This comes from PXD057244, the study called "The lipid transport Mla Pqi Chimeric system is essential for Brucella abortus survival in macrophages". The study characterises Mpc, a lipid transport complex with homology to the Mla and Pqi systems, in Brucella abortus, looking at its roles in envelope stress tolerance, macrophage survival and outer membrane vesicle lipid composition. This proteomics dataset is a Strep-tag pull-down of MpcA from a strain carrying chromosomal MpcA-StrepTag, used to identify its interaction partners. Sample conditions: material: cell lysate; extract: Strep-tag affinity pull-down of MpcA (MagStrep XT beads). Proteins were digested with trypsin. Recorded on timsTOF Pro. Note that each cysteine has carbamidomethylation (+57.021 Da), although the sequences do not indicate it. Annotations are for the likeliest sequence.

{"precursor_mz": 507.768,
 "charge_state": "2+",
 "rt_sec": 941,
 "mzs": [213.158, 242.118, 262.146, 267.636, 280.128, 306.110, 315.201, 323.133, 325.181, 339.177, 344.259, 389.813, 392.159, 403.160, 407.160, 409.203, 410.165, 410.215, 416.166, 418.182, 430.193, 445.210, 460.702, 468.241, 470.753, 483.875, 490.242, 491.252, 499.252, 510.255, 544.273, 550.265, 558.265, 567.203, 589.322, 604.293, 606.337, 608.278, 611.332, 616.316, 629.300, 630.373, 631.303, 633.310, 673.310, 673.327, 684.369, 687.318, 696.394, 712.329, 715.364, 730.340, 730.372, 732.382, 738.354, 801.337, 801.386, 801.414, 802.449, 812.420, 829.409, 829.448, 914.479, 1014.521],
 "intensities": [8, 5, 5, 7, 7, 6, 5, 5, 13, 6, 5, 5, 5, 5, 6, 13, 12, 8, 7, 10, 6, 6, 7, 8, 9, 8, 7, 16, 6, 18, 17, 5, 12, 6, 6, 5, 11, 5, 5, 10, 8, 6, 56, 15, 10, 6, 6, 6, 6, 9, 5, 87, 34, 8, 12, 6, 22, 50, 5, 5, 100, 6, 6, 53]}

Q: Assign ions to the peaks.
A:
ion	m/z
y3 +FDK	409.203
y4 +T	510.255
y6 +GY	730.340
y7 +V	829.409
y6-H2O	712.329
precursor-NH3^2	499.252
precursor	1014.521

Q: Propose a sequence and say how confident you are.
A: GKVGYTFDK, probability 99%
Probable co-eluting peptide: VIAVSNDKPA [z=2] - b2 213.158, y3 315.201, y5 544.273, y6 631.303, y7 730.372, y8 801.414